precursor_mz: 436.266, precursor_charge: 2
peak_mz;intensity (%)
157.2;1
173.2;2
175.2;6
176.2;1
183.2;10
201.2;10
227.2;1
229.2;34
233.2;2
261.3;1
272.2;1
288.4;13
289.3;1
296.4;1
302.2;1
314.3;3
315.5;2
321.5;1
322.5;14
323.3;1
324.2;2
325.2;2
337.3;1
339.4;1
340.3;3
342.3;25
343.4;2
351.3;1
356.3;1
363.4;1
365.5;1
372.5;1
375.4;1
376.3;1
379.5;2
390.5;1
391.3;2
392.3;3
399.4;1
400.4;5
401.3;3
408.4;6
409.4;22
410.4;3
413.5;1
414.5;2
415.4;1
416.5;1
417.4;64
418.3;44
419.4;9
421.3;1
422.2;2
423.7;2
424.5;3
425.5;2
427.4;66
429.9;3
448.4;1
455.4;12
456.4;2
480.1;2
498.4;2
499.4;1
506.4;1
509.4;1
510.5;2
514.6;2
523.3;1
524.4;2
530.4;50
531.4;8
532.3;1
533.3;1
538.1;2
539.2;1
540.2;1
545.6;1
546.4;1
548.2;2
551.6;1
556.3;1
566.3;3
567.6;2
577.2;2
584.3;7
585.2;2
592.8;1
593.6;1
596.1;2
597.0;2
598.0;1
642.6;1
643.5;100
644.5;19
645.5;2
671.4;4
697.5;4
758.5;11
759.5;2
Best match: LDLLELR
Confidence in the match: confident, 99%
Modifications: none | Formula: C39H70N10O12 | Precursor neutral mass: 870.517 Da | Order taken from the database: none
Fragment ions: 175.2 y1, 288.4 y2, 417.4 y3, 530.4 y4, 643.5 y5, 322.5 y5++, 758.5 y6, 229.2 b2, 342.3 b3, 455.4 b4, 584.3 b5, 697.5 b6, 400.4 y3-NH3, 324.2 b3-H2O, 201.2 a2, 314.3 a3, 427.4 p-H2O++, 456.4 b4 iso1, 531.4 y4 iso1, 585.2 b5 iso1, 644.5 y5 iso1, 759.5 y6 iso1

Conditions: This sample is of Magallana gigas origin. Recorded for this sample: material: gill mitochondria; extract: phosphoprotein-enriched mitochondrial proteins. Proteins were proteolysed with trypsin. The fragment scans are low resolution (about ±0.5 m/z).